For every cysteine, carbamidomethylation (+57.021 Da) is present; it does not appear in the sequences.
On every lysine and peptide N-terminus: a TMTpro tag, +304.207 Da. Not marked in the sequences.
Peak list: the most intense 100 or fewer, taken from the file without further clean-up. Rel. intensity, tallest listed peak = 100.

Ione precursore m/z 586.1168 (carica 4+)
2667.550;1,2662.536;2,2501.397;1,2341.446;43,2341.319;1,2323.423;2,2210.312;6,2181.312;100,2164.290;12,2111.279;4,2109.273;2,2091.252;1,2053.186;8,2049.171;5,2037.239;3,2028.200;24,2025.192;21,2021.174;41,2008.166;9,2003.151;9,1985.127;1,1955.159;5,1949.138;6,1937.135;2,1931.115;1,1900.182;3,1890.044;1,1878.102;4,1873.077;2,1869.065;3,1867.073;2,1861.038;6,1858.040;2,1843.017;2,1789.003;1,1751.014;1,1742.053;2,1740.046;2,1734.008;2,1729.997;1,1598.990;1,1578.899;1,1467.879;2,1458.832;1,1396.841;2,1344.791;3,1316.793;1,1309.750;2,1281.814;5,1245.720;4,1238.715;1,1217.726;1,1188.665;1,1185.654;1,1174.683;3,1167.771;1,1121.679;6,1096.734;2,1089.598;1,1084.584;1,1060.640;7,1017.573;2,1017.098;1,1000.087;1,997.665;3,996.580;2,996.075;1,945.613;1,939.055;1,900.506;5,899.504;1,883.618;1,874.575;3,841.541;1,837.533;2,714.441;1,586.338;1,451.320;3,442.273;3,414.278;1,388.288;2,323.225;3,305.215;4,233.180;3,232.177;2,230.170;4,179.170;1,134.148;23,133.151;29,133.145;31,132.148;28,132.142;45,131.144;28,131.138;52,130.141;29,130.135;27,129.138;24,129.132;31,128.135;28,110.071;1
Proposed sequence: HKADNAVNKK (probable, 90%)
PTMs: only the fixed ones
Formula: C79[13C]28H181N21[15N]8O27
Monoisotopic mass: 2340.4384 Da
Bonds covered: 9 of 9
Neutral mass: 2340.438 Da
Order not fixed by the main ion series: none
Annotated peaks:
- H immonium, 110.07
- tag reporter, 128.14
- tag reporter, 129.13
- tag reporter, 129.14
- tag reporter, 130.14
- tag reporter, 130.14
- tag reporter, 131.14
- tag reporter, 131.14
- tag reporter, 132.14
- tag reporter, 132.15
- tag reporter, 133.15
- tag reporter, 133.15
- tag reporter, 134.15
- cleaved tag, 305.22
- a1, 414.28
- b1, 442.27
- y1, 451.32
- b2, 874.58
- y2, 883.62
- b3, 945.61
- y3, 997.67
- b4, 1060.64
- y4, 1096.73
- y5, 1167.77
- b5, 1174.68
- a6, 1217.73
- b6, 1245.72
- y6, 1281.81
- a7, 1316.79
- b7, 1344.79
- y7, 1396.84
- b8, 1458.83
- y8, 1467.88
- y9, 1900.18
- precursor, 2341.45

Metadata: Sample origin: Rattus norvegicus. The sample: material: hippocampus; time: aged (70 weeks old at start); tmt mix: ethanol gavage and water gavage rats; fraction: 5. enzyme=trypsin. The measurements were made on Q Exactive HF.